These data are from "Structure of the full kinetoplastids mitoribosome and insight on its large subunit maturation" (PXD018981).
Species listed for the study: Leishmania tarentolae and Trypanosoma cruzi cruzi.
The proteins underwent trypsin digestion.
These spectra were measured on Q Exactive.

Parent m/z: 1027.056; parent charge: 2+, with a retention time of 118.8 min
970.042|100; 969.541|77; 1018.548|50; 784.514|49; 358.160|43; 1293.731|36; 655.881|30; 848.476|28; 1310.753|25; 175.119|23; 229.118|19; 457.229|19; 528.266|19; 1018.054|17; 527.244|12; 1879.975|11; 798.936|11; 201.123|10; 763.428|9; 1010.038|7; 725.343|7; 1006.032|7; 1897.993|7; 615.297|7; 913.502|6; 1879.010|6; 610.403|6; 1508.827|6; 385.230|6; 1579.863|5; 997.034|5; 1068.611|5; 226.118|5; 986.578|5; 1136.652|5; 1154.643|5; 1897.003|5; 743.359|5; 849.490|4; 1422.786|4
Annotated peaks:
175.119	y1
784.514	y7
986.578	y9
1310.753	y12
655.881	y12++
763.428	y14++
798.936	y15++
848.476	y16++
969.541	y18++
229.118	b2
358.160	b3
457.229	b4
528.266	b5
615.297	b6
743.359	b7
385.230	y3-NH3
1068.611	y10-NH3
1293.731	y12-NH3
1508.827	y14-NH3
1579.863	y15-NH3
725.343	b7-H2O
201.123	a2
1018.054	prec-H2O++
1018.548	prec-NH3++
226.118	int QP
527.244	int PQVSD
970.042	y18++ M+1
Matches: {"DLEVASQPQVSDVLAVARR": 0.99}
PTMs: none | Molecular formula: C87H149N27O30 | Calculated mass: 2052.0964 Da | Measured neutral mass: 2052.097 Da | Order not shown by the fragments: P8-V10, S11-D12, V13-R18